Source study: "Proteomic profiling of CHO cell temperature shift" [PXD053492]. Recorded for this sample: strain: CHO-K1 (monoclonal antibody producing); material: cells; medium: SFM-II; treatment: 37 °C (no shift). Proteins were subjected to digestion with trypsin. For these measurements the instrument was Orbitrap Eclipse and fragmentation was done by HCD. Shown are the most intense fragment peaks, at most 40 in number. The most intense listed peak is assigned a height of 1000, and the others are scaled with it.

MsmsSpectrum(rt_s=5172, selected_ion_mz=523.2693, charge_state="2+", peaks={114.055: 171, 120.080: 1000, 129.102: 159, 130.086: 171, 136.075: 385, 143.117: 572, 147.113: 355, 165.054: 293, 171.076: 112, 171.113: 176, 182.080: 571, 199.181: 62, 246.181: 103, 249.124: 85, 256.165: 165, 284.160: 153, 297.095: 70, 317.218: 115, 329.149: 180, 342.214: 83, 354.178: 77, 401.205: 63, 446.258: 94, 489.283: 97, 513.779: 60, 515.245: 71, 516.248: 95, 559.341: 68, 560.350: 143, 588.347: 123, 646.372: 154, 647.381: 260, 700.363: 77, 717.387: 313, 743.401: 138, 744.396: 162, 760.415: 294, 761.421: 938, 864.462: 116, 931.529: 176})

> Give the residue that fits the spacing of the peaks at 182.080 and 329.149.
Between the peaks lies a gap of 147.069, matching phenylalanine (F), for which the residue mass is 147.068.

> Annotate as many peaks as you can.
120.080: immonium F, 136.075: immonium Y, 182.080: y1, 329.149: y2, 342.214: b3, 489.283: b4, 560.350: a5, 588.347: b5, 700.363: b6-NH3, 717.387: b6, 864.462: b7

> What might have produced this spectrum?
{"KNVFVEFY": 0.99}

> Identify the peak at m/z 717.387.
The identity of the m/z 717.387 peak is b6: the first 6 residues (KNVFVE), charge 1+.